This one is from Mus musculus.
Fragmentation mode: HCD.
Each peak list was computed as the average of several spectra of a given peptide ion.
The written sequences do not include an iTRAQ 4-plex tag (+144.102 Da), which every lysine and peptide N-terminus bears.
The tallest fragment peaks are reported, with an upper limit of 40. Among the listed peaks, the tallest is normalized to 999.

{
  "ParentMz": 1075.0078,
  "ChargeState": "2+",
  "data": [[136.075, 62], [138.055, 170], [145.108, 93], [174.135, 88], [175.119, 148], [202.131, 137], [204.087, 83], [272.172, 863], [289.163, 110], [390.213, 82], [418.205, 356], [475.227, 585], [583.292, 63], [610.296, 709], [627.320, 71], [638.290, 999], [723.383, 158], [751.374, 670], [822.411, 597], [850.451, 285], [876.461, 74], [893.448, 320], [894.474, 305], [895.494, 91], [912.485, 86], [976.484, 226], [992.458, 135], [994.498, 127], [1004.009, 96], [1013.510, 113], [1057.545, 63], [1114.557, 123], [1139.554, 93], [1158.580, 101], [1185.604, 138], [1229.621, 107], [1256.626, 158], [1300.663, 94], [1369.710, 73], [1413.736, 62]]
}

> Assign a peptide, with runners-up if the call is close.
GSEGYLAATYPAVGQTS[+79.9663]PR, probability 95%

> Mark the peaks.
b5 (638.29); y2 (272.17); a5 (610.30); b6 (751.37); b7 (822.41); b4 (475.23); b3 (418.21); b8 (893.45); y9-H3PO4 (894.47); b9-H2O (976.48); a6 (723.38); y1 (175.12); b1 (202.13); y9 (992.46); b9 (994.50); b2 (289.16); y12-H3PO4 (1229.62); y11-H3PO4 (1158.58); y13-H3PO4 (1300.66); cleaved tag (145.11); b10-H2O (1139.55); a1 (174.14); a3 (390.21); y6-H3PO4 (627.32); y10-H3PO4 (1057.55); imm. Y (136.08); y14-H3PO4 (1413.74)